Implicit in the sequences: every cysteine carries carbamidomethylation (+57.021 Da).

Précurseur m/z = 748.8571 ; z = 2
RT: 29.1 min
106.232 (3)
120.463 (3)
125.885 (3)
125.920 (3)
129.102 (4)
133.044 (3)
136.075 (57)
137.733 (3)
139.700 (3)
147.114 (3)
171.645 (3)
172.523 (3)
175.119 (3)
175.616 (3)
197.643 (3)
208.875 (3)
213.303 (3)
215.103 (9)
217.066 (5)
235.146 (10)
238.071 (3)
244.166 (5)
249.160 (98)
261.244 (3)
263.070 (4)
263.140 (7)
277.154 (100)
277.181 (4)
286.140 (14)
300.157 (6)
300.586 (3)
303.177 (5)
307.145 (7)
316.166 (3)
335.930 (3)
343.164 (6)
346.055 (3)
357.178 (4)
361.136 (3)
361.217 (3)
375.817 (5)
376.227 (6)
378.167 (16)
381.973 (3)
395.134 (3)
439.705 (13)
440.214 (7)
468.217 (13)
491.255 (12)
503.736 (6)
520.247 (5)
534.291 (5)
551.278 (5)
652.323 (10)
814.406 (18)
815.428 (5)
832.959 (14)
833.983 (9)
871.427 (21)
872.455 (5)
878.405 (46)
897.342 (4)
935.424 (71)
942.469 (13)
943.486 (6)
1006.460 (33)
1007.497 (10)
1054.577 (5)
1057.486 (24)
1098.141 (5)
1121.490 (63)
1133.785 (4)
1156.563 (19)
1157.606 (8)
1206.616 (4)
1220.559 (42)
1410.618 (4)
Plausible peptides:
1. LYVDAGPETM(ox)TQR (confidence 0.99)
Modifications: oxidation on M10; Formula: C63H101N17O23S; Monoisotopic mass: 1495.6977 Da; Mass error: +1.3 ppm; Share of listed intensity explained: 76%; Protein: Adenylate kinase isoenzyme 1 (AK1, P00568); Organism: Homo sapiens; Precursor neutral mass: 1495.700 Da
Identified fragments: {"immonium Y": 136.075, "y1": 175.119, "VD internal": 215.103, "YV-28 internal": 235.146, "a2": 249.160, "YV internal": 263.140, "b2": 277.154, "VDA internal": 286.140, "y2": 303.177, "VDAG internal": 343.164, "b3": 376.227, "YVD internal": 378.167, "y7^2+": 439.705, "y8^2+": 468.217, "b4": 491.255, "y9^2+": 503.736, "y7-64": 814.406, "y8-64": 871.427, "y7": 878.405, "y8": 935.424, "y9-64": 942.469, "y9": 1006.460, "y10-64": 1057.486, "y10": 1121.490, "y11-64": 1156.563, "y11": 1220.559}

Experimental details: Source species: Homo sapiens. Tandem mass spectra were obtained by HCD.